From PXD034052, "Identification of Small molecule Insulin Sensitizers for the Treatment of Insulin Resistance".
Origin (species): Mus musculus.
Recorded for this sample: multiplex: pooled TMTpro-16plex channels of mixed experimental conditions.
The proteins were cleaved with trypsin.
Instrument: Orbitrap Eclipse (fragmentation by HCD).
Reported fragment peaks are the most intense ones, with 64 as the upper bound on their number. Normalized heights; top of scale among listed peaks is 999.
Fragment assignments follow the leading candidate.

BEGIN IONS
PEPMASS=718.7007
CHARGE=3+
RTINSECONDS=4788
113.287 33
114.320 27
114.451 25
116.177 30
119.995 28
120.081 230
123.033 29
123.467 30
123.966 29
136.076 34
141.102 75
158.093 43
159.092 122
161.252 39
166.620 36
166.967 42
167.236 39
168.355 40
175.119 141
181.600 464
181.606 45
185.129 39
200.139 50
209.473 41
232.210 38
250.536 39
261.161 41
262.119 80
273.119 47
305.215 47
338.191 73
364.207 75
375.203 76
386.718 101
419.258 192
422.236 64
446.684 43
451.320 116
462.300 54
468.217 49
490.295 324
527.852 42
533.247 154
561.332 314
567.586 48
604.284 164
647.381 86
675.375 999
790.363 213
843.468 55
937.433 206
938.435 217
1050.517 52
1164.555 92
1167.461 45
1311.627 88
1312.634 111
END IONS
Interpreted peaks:
immonium F	120.081
y1-NH3	158.093
immonium W	159.092
y1	175.119
internal LF	261.161
internal FN	262.119
y2-NH3	273.119
tag ion	305.215
internal FNL	375.203
b1	419.258
a2	462.300
b2	490.295
y4	533.247
b3	561.332
y5	604.284
a4	647.381
b4	675.375
y6	790.363
b6	843.468
y7	937.433
y7 13C	938.435
y8	1050.517
y9	1164.555
y10	1311.627
y10 13C	1312.634
Matches:
#1 (tmtpro)-NAANPAFNLFWAGWDR (0.99)
Theoretical neutral mass: 2153.0767 Da | Error: +1.6 ppm | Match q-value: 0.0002 | Source protein: Protease 1 (P15636) | Taxon: Achromobacter lyticus | Neutral mass: 2153.080 Da | Termini: one end was not made by the enzyme | Order not shown by the fragments: P5-A6, G13-D15